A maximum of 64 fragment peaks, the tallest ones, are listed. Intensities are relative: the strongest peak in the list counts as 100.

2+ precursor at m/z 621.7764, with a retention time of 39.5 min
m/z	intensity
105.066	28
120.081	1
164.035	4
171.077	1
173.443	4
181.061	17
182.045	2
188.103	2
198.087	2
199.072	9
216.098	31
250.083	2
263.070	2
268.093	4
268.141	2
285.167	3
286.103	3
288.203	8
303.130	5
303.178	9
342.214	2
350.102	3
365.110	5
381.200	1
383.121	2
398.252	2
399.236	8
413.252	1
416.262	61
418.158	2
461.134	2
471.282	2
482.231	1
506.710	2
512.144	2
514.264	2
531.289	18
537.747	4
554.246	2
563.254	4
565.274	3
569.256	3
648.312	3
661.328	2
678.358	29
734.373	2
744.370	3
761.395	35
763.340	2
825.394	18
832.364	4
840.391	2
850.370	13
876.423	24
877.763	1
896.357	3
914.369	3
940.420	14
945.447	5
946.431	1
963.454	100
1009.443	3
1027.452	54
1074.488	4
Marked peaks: y2+ = 288.203 | y3+ = 416.262 | y4+ = 531.289 | y5+ = 678.358 | y6+ = 825.394 | y7+ = 940.420 | y8+ = 1027.452 | b2+ = 216.098 | b3+ = 303.130 | b4+ = 418.158 | y3-H2O+ = 398.252 | y3-NH3+ = 399.236 | y4-NH3+ = 514.264 | y5-NH3+ = 661.328 | y6-CH4SO+ = 761.395 | y7-CH4SO+ = 876.423 | y8-CH4SO+ = 963.454 | y8-H2O+ = 1009.443 | y9-H2O++ = 569.256 | b2-H2O+ = 198.087 | b2-NH3+ = 199.072 | b3-NH3+ = 286.103 | a2+ = 188.103 | DM(+15.99) internal = 263.070 | QR internal = 285.167 | SDM(+15.99) internal = 350.102 | Imm-F = 120.081
Ranked matches:
  SQSDM(+15.99)FDQRL (very high, 99%)
Modified residues: oxidation on M5
Molecular formula: C50H79N15O20S
Calculated monoisotopic mass: 1241.5347 Da
Bond coverage: 7 of 9
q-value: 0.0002
Protein match: Eukaryotic peptide chain release factor subunit 1 (ETF1, P62495)
Residues: 237-246
Species: Homo sapiens
Stretches of unproven order: S1-Q2, R9-L10

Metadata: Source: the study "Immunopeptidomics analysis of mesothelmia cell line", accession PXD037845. Organism(s): Homo sapiens. HLA class I immunopeptidome of a patient-derived epithelioid mesothelioma cell line, explored to find candidate tumor antigens (cancer testis antigens, endogenous retrovirus-derived and modified peptides) for vaccines. HLA-I peptides were immunoprecipitated from one cell line and fractionated into 10 pooled RP-HPLC fractions, each analysed by LC-MS/MS. No enzymatic digestion preceded the measurement of these peptides. Measurements were performed with Orbitrap Fusion as the instrument.